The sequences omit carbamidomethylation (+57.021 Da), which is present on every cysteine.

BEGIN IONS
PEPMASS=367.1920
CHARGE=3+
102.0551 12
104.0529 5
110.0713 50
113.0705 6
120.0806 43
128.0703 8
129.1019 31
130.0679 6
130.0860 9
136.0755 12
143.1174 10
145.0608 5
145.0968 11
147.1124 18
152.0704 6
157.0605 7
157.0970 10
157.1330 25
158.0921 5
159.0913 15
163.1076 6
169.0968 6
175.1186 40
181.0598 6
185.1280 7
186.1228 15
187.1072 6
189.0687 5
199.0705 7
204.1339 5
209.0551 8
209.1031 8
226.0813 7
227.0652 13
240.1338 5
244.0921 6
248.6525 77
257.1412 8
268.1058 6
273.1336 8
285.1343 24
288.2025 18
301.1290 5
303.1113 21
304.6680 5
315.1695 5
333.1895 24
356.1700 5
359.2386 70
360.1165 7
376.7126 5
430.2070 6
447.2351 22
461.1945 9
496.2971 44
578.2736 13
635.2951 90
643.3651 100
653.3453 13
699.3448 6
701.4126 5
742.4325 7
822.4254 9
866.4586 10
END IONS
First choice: NENVFHAIR (99%)
Calculated monoisotopic mass: 1098.5570 Da; Explained intensity: 53%; Backbone bonds with an ion: 7 of 8; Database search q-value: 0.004; Residues whose order the peaks leave open: N1-E2
Ions assigned: E immonium at 102.0551; H immonium at 110.0713; F immonium at 120.0806; internal AI-28 at 157.1330; y1-17 at 158.0921; y1 at 175.1186; internal AI at 185.1280; internal HA at 209.1031; b2-18 at 226.0813; b2-17 at 227.0652; b2 at 244.0921; y4(2+) at 248.6525; internal FH-28 at 257.1412; internal FH at 285.1343; y2 at 288.2025; internal FHA at 356.1700; y3 at 359.2386; y4 at 496.2971; y5 at 643.3651; y6 at 742.4325

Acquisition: The proteins had been digested by trypsin. Mass spectrometer used: Q Exactive. These are deconvoluted peaks, so an ion of higher charge, the precursor included, can appear at its 1+ m/z.